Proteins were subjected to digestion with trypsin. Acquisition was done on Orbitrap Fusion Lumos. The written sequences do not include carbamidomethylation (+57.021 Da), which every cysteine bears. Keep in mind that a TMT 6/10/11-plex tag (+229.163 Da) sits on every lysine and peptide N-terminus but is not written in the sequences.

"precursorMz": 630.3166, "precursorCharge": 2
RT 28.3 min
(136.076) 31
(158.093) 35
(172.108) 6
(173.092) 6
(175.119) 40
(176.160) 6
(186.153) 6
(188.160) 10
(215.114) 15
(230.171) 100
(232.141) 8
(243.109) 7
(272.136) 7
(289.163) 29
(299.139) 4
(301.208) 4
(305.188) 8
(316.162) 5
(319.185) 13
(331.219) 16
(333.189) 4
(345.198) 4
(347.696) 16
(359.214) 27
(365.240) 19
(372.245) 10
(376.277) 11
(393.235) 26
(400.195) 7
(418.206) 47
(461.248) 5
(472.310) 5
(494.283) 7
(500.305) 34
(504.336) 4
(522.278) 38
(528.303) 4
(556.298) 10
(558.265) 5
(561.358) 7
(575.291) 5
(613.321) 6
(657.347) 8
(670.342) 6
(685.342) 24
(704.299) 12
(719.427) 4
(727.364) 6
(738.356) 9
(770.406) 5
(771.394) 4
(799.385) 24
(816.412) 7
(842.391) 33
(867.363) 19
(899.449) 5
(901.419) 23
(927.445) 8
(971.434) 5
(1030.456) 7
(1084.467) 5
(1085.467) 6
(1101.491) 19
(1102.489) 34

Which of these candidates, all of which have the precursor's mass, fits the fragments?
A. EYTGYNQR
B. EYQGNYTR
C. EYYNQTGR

C fits best.

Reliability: 99%
Labelled peaks: 175.119 = y1+; 232.141 = y2+; 333.189 = y3+; 461.248 = y4+; 575.291 = y5+; 738.356 = y6+; 901.419 = y7+; 359.214 = b1+; 522.278 = b2+; 685.342 = b3+; 799.385 = b4+; 927.445 = b5+; 158.093 = y1-NH3+; 215.114 = y2-NH3+; 316.162 = y3-NH3+; 558.265 = y5-NH3+; 331.219 = a1+; 494.283 = a2+; 657.347 = a3+; 771.394 = a4+; 899.449 = a5+; 136.076 = immonium Y; 230.171 = cleaved tag